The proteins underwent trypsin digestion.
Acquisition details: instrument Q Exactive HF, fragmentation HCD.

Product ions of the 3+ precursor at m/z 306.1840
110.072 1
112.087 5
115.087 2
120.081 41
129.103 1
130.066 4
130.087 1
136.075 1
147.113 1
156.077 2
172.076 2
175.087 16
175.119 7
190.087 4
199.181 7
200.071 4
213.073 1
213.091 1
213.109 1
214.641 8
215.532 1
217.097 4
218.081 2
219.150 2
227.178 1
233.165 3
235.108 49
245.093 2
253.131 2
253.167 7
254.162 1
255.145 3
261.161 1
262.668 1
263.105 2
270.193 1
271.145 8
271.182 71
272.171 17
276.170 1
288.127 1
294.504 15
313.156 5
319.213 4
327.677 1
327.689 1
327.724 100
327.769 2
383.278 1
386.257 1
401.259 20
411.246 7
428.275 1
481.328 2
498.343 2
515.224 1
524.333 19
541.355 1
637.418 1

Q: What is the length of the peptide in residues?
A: It contains 7 residues.

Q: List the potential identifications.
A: DFLLRPR
Certainty: 99%
Not ruled out: -

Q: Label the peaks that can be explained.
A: immonium R-NH3 = 112.087, immonium F = 120.081, y1 = 175.119, internal LL-CO = 199.181, y3^2 = 214.641, internal LL = 227.178, internal FL-CO = 233.165, a2 = 235.108, b2-H2O = 245.093, y2-H2O = 254.162, y2-NH3 = 255.145, internal FL = 261.161, y4-NH3^2 = 262.668, b2 = 263.105, internal LR = 270.193, y4^2 = 271.182, y2 = 272.171, y5-NH3^2 = 319.213, y5^2 = 327.724, internal LLR = 383.278, y6^2 = 401.259, y3-NH3 = 411.246, y3 = 428.275, y4-NH3 = 524.333, y4 = 541.355, y5-NH3 = 637.418

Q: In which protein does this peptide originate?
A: E3 ubiquitin-protein ligase NEDD4-like (Nedd4l, Q8CFI0), residues 158 to 164.